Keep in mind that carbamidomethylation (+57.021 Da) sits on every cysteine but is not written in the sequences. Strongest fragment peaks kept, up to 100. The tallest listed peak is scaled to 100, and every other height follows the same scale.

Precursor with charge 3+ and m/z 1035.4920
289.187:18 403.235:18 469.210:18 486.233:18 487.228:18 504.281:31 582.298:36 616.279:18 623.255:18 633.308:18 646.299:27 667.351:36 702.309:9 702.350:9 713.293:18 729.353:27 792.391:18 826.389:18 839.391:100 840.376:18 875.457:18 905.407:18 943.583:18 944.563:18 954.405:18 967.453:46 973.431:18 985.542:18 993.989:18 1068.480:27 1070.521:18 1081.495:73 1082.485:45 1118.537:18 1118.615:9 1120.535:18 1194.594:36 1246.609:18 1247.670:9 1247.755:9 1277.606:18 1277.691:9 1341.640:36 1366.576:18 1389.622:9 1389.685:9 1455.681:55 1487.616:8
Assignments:
y3 +AAK: 289.187
y4 +N: 403.235
y5 +T: 504.281
y6 +Y: 667.351
y8 +GD: 839.391
y9 +Q: 967.453
y10 +N: 1081.495
y11 +L: 1194.594
y12 +F: 1341.640
y13 +N: 1455.681
y14++ +Q: 792.391
y17++ +QQF: 993.989
b6: 487.228
b7 +E: 616.279
b11: 1118.537
b12 +Q: 1246.609
b6-H2O: 469.210
b8-NH3: 713.293
b9-NH3: 826.389
b10-NH3: 973.431
Candidate: GGFPGAENLFQQQFQNFLNQGDYTNAAK
Match probability: 0.99
Also possible: none found
Precursor error: +3.8 ppm
Share of listed intensity explained: 56%
Precursor neutral mass: 3103.454 Da
Order not fixed by the main ion series: G1-A6, N8-Q11, Q13-F14, G21-D22, A26-K28

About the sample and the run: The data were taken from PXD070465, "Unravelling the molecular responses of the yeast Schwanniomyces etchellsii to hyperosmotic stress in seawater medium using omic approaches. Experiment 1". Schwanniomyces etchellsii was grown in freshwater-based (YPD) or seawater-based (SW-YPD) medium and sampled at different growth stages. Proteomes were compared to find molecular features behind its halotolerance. Sample conditions: organism: Schwanniomyces etchellsii; strain: CECT 11406; material: yeast cells. Cleaved with trypsin. MS instrument: TripleTOF 6600+.